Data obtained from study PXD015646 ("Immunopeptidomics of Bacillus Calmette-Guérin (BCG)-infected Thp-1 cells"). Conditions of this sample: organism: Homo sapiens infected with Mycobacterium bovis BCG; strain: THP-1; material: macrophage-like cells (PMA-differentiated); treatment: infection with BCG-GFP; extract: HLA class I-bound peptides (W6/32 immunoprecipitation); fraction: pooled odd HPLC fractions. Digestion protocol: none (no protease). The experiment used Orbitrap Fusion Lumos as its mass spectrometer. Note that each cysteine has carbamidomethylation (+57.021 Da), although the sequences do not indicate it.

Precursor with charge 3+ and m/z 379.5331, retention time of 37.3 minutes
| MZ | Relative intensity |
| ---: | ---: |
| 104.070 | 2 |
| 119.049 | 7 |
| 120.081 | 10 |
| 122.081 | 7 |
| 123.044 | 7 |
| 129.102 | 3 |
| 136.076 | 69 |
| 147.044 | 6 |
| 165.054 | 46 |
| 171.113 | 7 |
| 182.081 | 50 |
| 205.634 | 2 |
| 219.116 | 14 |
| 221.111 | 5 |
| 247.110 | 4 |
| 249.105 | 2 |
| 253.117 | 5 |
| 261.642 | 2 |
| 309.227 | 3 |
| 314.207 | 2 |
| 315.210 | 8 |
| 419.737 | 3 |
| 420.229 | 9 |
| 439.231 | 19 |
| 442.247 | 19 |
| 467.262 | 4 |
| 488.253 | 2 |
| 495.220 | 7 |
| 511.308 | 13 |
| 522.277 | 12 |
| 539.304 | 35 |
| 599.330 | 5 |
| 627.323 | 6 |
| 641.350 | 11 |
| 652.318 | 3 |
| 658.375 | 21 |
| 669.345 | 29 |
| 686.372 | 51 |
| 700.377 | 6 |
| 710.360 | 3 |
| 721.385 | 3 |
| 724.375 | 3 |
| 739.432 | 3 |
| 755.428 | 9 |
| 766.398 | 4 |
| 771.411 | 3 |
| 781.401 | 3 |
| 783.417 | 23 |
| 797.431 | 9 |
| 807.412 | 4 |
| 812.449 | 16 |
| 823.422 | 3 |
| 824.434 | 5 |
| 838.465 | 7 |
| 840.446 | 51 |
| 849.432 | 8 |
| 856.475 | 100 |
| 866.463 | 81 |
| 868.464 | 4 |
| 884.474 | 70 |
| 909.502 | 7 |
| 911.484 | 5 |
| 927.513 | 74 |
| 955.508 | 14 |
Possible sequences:
1. RPREFPTAY (firm)
PTMs: none; Theoretical neutral mass: 1135.5774 Da; Explained intensity: 66%; Bonds covered: 6 of 8; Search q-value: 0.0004
Ions assigned: 120.08 -> imm. F | 136.08 -> imm. Y | 182.08 -> y1 | 205.63 -> b3^2+ | 253.12 -> y2 | 261.64 -> b4-NH3^2+ | 511.31 -> a4 | 522.28 -> b4-NH3 | 539.30 -> b4 | 627.32 -> internal-PREFP | 658.38 -> a5 | 669.35 -> b5-NH3 | 686.37 -> b5 | 755.43 -> a6 | 766.40 -> b6-NH3 | 783.42 -> b6 | 856.48 -> a7 | 866.46 -> b7-H2O | 884.47 -> b7 | 927.51 -> a8 | 955.51 -> b8